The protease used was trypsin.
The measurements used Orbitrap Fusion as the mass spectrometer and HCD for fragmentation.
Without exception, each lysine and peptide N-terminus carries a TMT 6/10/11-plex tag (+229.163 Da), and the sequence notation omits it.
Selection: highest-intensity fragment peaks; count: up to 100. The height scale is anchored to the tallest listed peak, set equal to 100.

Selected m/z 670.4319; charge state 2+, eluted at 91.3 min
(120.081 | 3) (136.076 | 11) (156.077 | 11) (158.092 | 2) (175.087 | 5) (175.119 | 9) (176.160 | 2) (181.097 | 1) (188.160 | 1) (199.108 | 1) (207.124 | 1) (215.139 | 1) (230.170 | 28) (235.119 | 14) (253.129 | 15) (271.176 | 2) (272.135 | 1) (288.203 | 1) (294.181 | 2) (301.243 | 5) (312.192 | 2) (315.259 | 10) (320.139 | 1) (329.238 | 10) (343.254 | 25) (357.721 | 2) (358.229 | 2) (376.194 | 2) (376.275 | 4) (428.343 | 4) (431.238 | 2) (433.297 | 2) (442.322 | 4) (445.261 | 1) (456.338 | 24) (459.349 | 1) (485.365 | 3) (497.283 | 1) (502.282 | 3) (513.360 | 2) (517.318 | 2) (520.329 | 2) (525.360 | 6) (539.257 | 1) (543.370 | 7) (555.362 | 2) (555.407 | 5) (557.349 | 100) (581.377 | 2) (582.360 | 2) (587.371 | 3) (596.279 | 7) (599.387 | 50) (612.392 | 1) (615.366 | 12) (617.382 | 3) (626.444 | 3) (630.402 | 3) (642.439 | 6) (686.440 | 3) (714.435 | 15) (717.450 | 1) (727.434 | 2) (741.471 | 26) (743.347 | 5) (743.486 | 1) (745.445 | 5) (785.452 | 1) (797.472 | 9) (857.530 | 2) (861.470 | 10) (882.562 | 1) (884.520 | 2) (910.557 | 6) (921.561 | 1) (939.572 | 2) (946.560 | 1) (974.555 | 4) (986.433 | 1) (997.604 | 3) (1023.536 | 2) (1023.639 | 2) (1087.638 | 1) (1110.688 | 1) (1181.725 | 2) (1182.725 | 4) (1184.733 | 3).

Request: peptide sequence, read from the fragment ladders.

The precursor at m/z 670.4319 with charge 2+ has a neutral mass of 1338.849 Da.

The y series is read from the C-terminus and starts from water plus a proton (19.018):
y1 175.119: +156.101 = R
y2 288.203: +113.084 = L/I
y? 599.387: +311.184 = a gap of unknown composition
y? 785.452: +186.065 = possibly W, or A + D, or E + G
y? 884.520: +99.068 = V
y? 997.604: +113.084 = L/I
Gap between the last y ion and the whole peptide (MH+): 342.25 = L/I with the terminal +229.16

b series, N-terminal end first, starting from the mass of a proton (1.007):
b1 343.254: +342.247 = L/I with the terminal +229.16
b2 456.338: +113.084 = L/I
b3 555.407: +99.069 = V
b4 626.444: +71.037 = A
b5 741.471: +115.027 = D
b7 939.572: +198.101 = possibly P + T
Delta mass, final b ion to full peptide (MH+ minus water): 382.27 = a gap of unknown composition

b 939.572 plus y 288.203 differs from the neutral mass plus two protons by 113.09 = L/I

So far the sequence reads LLVAD[198.101 Da]LLR, with masses in place of the unread parts. Any L could be I.

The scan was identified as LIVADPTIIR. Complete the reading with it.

198.101: PT, 198.100 by calculation
Total: 1338.844 Da calculated, 1338.849 Da from the precursor.

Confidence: 0.99
Explained peaks:
158.092: y1-NH3
175.119: y1
230.170: intact tag
271.176: y2-NH3
288.203: y2
294.181: int(PTI-H2O)
312.192: int(PTI)
315.259: a1
343.254: b1
428.343: a2
456.338: b2
555.407: b3
581.377: y5-H2O
582.360: y5-NH3
599.387: y5
626.444: b4
741.471: b5
785.452: y7
884.520: y8
921.561: b7-H2O
939.572: b7
997.604: y9